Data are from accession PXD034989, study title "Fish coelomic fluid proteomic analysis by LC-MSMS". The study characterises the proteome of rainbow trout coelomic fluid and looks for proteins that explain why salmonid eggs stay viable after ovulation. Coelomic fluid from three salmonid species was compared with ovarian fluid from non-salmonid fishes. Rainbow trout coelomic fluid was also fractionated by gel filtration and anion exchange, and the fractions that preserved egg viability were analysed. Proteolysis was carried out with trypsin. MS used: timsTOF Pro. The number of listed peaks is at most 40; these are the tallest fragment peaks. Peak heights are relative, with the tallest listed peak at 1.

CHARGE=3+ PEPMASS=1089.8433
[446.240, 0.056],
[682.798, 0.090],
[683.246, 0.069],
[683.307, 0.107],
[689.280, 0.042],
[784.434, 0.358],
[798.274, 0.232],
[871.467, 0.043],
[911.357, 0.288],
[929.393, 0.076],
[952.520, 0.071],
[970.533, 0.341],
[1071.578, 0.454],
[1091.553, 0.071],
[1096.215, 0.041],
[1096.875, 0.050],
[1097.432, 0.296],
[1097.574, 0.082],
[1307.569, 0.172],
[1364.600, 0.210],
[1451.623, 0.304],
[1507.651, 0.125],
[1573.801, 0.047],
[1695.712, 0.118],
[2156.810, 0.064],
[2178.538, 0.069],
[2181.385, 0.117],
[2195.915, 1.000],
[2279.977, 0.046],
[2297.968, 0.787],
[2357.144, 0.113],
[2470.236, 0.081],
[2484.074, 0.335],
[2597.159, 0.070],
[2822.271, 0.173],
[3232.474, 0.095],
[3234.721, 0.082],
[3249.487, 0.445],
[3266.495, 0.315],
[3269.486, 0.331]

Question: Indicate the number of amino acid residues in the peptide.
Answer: Length: 31 residues.

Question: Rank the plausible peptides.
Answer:
- QLGFPGAISVTPGGQYGEGSGPIWLDDM[+15.9949]NC[+57.0215]K (0.98)

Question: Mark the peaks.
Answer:
y21 2297.968
b11 1071.578
b8 784.434
b10 970.533
y23 2484.074
y12 1451.623
y8 1097.432
y7 911.357
y6 798.274
y11 1364.600
y27 2822.271
y10 1307.569
b24 2357.144
y11^2 682.798
b25 2470.236
y16^2 929.393
b10-H2O 952.520
y24 2597.159
y5 683.246
b4 446.240
b16 1573.801
y21-H2O 2279.977
b9 871.467